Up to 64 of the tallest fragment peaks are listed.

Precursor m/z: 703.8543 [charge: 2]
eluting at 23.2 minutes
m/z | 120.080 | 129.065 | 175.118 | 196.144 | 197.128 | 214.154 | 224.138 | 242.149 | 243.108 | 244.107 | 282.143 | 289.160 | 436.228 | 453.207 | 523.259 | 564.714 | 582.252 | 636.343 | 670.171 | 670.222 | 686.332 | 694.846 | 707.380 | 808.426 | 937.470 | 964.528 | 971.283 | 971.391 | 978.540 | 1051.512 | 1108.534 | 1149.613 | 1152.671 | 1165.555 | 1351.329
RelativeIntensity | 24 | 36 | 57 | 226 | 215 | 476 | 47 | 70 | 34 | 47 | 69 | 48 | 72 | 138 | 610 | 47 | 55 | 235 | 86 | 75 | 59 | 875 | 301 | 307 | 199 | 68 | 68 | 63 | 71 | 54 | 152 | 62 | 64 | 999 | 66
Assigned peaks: y1 +R = 175.118; y2 +N = 289.160; y3 +F = 436.228; y4 +S = 523.259; y5 +I = 636.343; y6 +A = 707.380; y7 +T = 808.426; y8 +E = 937.470; y9 +N = 1051.512; y10 +G = 1108.534; y11 +G = 1165.555; b2 +QI = 242.149; b2-H2O = 224.138; b3-NH3 = 282.143; b5-NH3 = 453.207; b6-NH3 = 582.252; a2 = 214.154; precursor-H2O++ = 694.846; immonium F = 120.080
Putative peptide: QIGGNETAISFNR, probability 0.99
Modified residues: none; Calculated mass: 1405.6950 Da; Error: -0.7 ppm; Bond coverage: 11 of 12; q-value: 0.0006; Species: Spironucleus salmonicida; Measured neutral mass: 1405.694 Da; Order not fixed by the main ion series: Q1-I2

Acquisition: Sample organism: Spironucleus salmonicida. Conditions of this sample: extract: native anti-HA co-immunoprecipitation eluate. Enzymatic digestion was performed using trypsin. The instrument in this experiment was Orbitrap Fusion Lumos.